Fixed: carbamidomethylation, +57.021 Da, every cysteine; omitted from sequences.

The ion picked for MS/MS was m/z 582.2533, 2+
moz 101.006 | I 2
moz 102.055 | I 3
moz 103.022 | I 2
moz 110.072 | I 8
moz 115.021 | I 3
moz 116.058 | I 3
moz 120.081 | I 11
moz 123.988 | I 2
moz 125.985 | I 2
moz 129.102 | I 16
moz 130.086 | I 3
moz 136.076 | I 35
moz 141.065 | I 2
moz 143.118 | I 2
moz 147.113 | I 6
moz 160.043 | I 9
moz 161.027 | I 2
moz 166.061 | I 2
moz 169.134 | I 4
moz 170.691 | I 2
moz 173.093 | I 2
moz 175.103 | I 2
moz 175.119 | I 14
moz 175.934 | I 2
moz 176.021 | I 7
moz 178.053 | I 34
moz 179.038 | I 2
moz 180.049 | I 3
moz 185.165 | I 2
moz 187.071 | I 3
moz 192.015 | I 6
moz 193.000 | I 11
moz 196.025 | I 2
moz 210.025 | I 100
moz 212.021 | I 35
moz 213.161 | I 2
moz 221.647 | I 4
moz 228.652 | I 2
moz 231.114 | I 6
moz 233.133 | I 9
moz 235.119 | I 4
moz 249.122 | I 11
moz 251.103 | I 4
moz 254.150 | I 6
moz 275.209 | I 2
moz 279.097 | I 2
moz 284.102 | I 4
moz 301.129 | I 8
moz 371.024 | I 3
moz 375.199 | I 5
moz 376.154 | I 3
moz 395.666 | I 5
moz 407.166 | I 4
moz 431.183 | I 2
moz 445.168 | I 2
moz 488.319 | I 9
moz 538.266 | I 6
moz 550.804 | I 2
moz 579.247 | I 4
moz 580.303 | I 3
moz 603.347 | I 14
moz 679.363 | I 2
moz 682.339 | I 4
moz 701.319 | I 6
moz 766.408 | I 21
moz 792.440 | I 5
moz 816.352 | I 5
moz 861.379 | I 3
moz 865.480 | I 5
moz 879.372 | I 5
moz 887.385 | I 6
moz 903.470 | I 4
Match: EFADYYAER
Estimated confidence: very strong
Elemental formula: C53H70N12O18 | Calculated mass: 1162.4931 Da | Mass error: -0.9 ppm | Cleavages seen: 6 of 8 | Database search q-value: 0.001 | Observed mass: 1162.492 Da
Peak labels:
- 136.076: imm. Y
- 175.119: y1
- 120.081: imm. F
- 249.122: a2
- 701.319: y5
- 538.266: y4
- 887.385: y7
- 816.352: y6
- 375.199: y3
- 102.055: a1
- 445.168: b4-H2O

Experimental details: Proteins were digested with trypsin. Note that the instrument was Orbitrap Fusion. These are deconvoluted peaks, so an ion of higher charge, the precursor included, can appear at its 1+ m/z.